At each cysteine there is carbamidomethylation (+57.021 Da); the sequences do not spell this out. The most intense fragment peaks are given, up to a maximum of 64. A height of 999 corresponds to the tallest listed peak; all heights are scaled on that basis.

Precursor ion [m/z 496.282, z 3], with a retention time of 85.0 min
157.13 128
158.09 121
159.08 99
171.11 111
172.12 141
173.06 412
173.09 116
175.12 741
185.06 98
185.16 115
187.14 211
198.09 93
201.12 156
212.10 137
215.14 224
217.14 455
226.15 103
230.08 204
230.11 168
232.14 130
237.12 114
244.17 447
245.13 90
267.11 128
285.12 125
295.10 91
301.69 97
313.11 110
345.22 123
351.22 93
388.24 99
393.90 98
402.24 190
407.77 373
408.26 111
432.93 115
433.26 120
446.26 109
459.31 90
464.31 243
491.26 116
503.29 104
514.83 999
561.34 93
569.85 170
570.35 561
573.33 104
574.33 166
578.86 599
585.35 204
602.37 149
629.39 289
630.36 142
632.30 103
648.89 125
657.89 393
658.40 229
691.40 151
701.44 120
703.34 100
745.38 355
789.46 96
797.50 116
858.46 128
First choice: DGGTQTILVTLGRR (very strong)
Modifications: none | Monoisotopic mass: 1485.8263 Da | Matched intensity: 58% | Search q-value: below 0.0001 | Protein match: Probable periplasmic serine endoprotease DegP-like (SPO1333, Q5LTS9) | Location: 349-362 | Organism: Ruegeria pomeroyi | Measured neutral mass: 1485.824 Da | Residues the ladder does not order: D1-G2, T10-L11, G12-R13
Peak assignments: 175.12 y1; 388.24 y3; 602.37 y5; 301.69 y5²⁺; 701.44 y6; 351.22 y6²⁺; 407.77 y7²⁺; 464.31 y8²⁺; 514.83 y9²⁺; 578.86 y10²⁺; 629.39 y11²⁺; 657.89 y12²⁺; 173.06 b2; 230.08 b3; 158.09 y1-NH3; 585.35 y5-NH3; 797.50 y7-NH3; 569.85 y10-H2O²⁺; 570.35 y10-NH3²⁺; 648.89 y12-H2O²⁺; 313.11 b4-H2O; 159.08 internal-GT; 171.11 internal-LG; 187.14 internal-TI-CO; 201.12 internal-VT; 212.10 internal-TQ-H2O; 215.14 internal-TI; 230.11 internal-TQ

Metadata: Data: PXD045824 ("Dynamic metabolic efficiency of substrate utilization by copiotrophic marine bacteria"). The study's record names Alteromonas macleodii and Ruegeria pomeroyi DSS-3. Recorded for this sample: strain: DSS-3; material: cells; medium: acetate. The digestion used trypsin. Acquisition instrument: Orbitrap Fusion.